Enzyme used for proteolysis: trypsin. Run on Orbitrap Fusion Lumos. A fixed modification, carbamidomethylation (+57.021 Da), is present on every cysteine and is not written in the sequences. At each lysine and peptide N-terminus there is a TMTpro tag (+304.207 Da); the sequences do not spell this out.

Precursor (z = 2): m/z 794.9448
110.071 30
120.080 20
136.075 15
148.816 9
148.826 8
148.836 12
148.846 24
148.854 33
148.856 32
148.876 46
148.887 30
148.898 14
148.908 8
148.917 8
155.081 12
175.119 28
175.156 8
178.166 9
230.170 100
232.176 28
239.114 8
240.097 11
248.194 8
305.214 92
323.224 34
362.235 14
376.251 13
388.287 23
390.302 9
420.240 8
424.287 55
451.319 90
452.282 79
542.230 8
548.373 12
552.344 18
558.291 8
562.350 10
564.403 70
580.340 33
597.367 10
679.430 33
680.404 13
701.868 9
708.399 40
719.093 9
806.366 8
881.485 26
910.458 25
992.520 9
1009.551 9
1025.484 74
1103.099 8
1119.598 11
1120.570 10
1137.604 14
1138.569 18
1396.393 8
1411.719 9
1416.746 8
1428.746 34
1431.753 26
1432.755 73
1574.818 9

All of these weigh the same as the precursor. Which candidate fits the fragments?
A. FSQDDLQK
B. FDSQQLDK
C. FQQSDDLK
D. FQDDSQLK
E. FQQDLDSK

Option C. Matched fragment ions of the b and y series: 4 for A, 6 for B, 12 for C, 8 for D and 8 for E.

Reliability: confident, 99%
Peak assignments: {"immonium F": 120.08, "whole tag": 305.21, "a1": 424.29, "y1": 451.32, "b1": 452.28, "a2": 552.34, "y2": 564.40, "b2": 580.34, "y3": 679.43, "a3": 680.40, "b3": 708.40, "y5": 881.49, "b5": 910.46, "y6-17": 992.52, "y6": 1009.55, "b6": 1025.48, "y7-18": 1119.60, "y7": 1137.60, "b7": 1138.57}